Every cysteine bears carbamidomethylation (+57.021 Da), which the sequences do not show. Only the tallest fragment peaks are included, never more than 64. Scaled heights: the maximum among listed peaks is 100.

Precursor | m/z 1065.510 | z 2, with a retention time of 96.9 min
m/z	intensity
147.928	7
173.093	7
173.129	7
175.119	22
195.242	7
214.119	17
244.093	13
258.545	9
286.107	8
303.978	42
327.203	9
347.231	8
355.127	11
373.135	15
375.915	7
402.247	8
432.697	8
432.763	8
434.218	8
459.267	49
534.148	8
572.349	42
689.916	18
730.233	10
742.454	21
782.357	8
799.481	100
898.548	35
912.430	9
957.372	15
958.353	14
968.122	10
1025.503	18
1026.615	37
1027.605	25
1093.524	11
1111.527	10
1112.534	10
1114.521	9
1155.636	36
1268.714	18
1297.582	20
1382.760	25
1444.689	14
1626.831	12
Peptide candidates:
* ENEMDENLEQVGGIIGNLR [0.99]
Modified residues: none; Molecular formula: C87H144N26O34S; Explained intensity: 63%; Bond coverage: 14 of 18; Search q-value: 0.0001; Protein: Synaptosomal-associated protein 25-A (snap25a, Q5TZ66); Location: 141-159; Organism: Danio rerio
Assigned peaks:
147.928	7	n/a
173.093	7	n/a
173.129	7	n/a
175.119	22	y1
195.242	7	n/a
214.119	17	internal-VGG
244.093	13	b2
258.545	9	n/a
286.107	8	n/a
303.978	42	n/a
327.203	9	internal-VGGI
347.231	8	n/a
355.127	11	b3-18
373.135	15	b3
375.915	7	n/a
402.247	8	y3
432.697	8	n/a
432.763	8	n/a
434.218	8	n/a
459.267	49	y4
534.148	8	n/a
572.349	42	y5
689.916	18	n/a
730.233	10	b6-18
742.454	21	y7
782.357	8	n/a
799.481	100	y8
898.548	35	y9
912.430	9	n/a
957.372	15	b8-18
958.353	14	b8-17
968.122	10	n/a
1025.503	18	n/a
1026.615	37	y10
1027.605	25	n/a
1093.524	11	n/a
1111.527	10	n/a
1112.534	10	n/a
1114.521	9	n/a
1155.636	36	y11
1268.714	18	y12
1297.582	20	n/a
1382.760	25	y13
1444.689	14	n/a
1626.831	12	y15

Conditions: Organism: Danio rerio. Experimental condition: material: photoreceptor outer segments (retina); genotype: bbs1 knockout; time: adult, 5 months; extract: sucrose gradient enriched outer segments. The peptides come from proteins digested with trypsin. The mass spectrometer used was Q Exactive HF, with HCD as the fragmentation method.